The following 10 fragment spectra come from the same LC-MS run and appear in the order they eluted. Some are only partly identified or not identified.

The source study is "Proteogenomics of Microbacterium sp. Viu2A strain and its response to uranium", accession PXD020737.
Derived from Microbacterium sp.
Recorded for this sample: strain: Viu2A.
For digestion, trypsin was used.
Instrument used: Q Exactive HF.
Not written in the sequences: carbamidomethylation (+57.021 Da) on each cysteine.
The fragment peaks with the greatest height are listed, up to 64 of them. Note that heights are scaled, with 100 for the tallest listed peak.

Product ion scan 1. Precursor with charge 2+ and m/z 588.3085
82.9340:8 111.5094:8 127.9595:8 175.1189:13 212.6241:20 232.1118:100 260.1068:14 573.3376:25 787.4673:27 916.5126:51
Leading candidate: CVETITPLSR (highly likely, 90%)
Fragment matches:
82.9340 8 ?
111.5094 8 ?
127.9595 8 ?
175.1189 13 y1
212.6241 20 ?
232.1118 100 a2
260.1068 14 b2
573.3376 25 y5
787.4673 27 y7
916.5126 51 y8

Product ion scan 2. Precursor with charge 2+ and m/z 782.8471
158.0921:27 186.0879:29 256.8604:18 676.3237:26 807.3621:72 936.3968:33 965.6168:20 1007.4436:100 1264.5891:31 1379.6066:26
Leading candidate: NADGSIAEMCGNGIR (highly likely, 90%)
Fragment matches:
158.0921 27 a2
186.0879 29 b2
256.8604 18 ?
676.3237 26 y6
807.3621 72 y7
936.3968 33 y8
965.6168 20 ?
1007.4436 100 y9
1264.5891 31 y12
1379.6066 26 y13

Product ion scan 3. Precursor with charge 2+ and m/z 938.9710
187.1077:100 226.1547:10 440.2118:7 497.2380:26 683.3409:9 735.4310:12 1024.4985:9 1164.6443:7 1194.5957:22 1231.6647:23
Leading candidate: TGADDPKPLEAVGPLGGDPA (about even, 60%); alternatively other (about even, 40%)
Fragment matches:
187.1077 100 y2
226.1547 10 int PK
440.2118 7 int PLGGD
497.2380 26 ?
683.3409 9 y8
735.4310 12 ?
1024.4985 9 b10
1164.6443 7 ?
1194.5957 22 b12
1231.6647 23 ?

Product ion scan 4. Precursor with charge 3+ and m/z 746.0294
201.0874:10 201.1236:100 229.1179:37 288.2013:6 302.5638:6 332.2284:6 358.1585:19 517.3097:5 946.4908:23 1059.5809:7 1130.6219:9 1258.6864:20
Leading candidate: DLEAEGDTFGAAIAQTEANKGK (highly likely, 90%)
Fragment matches:
201.0874 10 int EA
201.1236 100 a2
229.1179 37 b2
288.2013 6 ?
302.5638 6 ?
332.2284 6 y3
358.1585 19 b3
517.3097 5 y5
946.4908 23 y9
1059.5809 7 y10
1130.6219 9 y11
1258.6864 20 y13

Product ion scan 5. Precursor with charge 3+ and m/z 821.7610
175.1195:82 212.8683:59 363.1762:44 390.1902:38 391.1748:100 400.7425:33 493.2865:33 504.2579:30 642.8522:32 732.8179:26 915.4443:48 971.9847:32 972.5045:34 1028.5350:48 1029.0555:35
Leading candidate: QAAHLIEEATDAAAVGDLAGLRDR (highly likely, 90%)
Fragment matches:
175.1195 82 y1
212.8683 59 ?
363.1762 44 ?
390.1902 38 b4-H2O
391.1748 100 b4-NH3
400.7425 33 y7²⁺
493.2865 33 ?
504.2579 30 b5-NH3
642.8522 32 y13²⁺
732.8179 26 ?
915.4443 48 y18²⁺
971.9847 32 y19²⁺
972.5045 34 y9
1028.5350 48 y20²⁺
1029.0555 35 ?

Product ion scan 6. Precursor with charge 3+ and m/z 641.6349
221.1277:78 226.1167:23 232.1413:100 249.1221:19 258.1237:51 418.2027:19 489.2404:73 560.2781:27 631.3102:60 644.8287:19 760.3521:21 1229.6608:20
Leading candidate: TFEDQFGPQLEAAAADGR (highly likely, 90%)
Fragment matches:
221.1277 78 a2
226.1167 23 int PQ
232.1413 100 y2
249.1221 19 b2
258.1237 51 ?
418.2027 19 y4
489.2404 73 y5
560.2781 27 y6
631.3102 60 y7
644.8287 19 ?
760.3521 21 y8
1229.6608 20 ?

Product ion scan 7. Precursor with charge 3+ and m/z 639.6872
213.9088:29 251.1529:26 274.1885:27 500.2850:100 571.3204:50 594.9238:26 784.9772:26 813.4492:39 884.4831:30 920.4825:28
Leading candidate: VPAEHITTALAELAPEVR (highly likely, 90%)
Fragment matches:
213.9088 29 ?
251.1529 26 int HI
274.1885 27 y2
500.2850 100 y4
571.3204 50 y5
594.9238 26 ?
784.9772 26 ?
813.4492 39 y7
884.4831 30 y8
920.4825 28 b9

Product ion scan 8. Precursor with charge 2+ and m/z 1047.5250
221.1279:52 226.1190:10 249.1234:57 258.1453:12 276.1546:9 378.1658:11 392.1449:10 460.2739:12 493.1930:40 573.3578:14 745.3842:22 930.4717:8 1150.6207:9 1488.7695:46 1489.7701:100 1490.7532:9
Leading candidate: TFEDLPQNAQDYVLALEK (highly likely, 90%)
Fragment matches:
221.1279 52 a2
226.1190 10 int PQ
249.1234 57 b2
258.1453 12 y2-H2O
276.1546 9 y2
378.1658 11 b3
392.1449 10 int FED
460.2739 12 y4
493.1930 40 b4
573.3578 14 y5
745.3842 22 ?
930.4717 8 ?
1150.6207 9 ?
1488.7695 46 y13
1489.7701 100 ?
1490.7532 9 ?

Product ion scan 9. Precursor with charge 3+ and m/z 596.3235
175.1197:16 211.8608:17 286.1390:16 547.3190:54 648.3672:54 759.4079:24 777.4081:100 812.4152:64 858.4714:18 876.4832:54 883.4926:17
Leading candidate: LGVADAVADVVETGTTLR (highly likely, 90%)
Fragment matches:
175.1197 16 y1
211.8608 17 ?
286.1390 16 int VAD
547.3190 54 y5
648.3672 54 y6
759.4079 24 y15²⁺
777.4081 100 y7
812.4152 64 b9
858.4714 18 y8-H2O
876.4832 54 y8
883.4926 17 ?

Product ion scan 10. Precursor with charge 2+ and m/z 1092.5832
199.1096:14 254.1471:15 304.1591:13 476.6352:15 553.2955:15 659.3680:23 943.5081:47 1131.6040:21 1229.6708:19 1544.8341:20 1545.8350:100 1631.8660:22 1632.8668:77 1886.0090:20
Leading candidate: TPTPGVSPAFVSGIVDLIEER (highly likely, 90%)
Fragment matches:
199.1096 14 b2
254.1471 15 int PGV
304.1591 13 y2
476.6352 15 ?
553.2955 15 b6
659.3680 23 y5
943.5081 47 ?
1131.6040 21 ?
1229.6708 19 y11
1544.8341 20 y14
1545.8350 100 ?
1631.8660 22 y15
1632.8668 77 ?
1886.0090 20 ?